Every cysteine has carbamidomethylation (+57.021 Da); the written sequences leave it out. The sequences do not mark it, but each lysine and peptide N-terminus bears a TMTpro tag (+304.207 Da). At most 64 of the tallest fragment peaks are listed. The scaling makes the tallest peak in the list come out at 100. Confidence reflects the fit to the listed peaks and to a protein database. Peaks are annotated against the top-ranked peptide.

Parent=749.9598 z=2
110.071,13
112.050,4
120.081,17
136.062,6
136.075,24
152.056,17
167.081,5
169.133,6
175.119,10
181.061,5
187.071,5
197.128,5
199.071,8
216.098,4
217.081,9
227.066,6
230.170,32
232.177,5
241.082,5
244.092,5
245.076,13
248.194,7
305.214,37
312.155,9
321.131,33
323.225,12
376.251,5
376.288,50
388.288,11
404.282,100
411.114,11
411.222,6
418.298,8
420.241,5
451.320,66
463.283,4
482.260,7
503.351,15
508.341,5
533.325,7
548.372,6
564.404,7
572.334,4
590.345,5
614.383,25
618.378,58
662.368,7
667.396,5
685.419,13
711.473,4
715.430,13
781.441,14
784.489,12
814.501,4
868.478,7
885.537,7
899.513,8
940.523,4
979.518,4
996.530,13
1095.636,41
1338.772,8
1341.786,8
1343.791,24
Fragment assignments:
mz,ion
451.32,y1
614.38,y2
685.42,y3
784.49,y4
899.51,y5
1095.64,y7
404.28,b1
715.43,b4
814.50,b5
885.54,b6
376.29,a1
169.13,int PV-CO
197.13,int PV
312.16,int PVD
411.22,int PVDV
482.26,int PVDVA
136.08,immonium Y
305.21,whole tag
Call: VPVDVAYK
Posterior probability: 99%
Formula: C58[13C]14H117N11[15N]4O18; Theoretical neutral mass: 1497.9052 Da; Matched intensity: 48%; Backbone bonds with an ion: 6 of 7; Protein: Plectin (Plec, Q9QXS1)

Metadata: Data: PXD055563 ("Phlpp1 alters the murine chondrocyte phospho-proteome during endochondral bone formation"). Organism(s): Mus musculus. Sample conditions: material: chondrocytes; extract: phosphopeptide enriched (Fe-NTA); fraction: 10. Digestion protease: trypsin. Instrument = Orbitrap Fusion Lumos.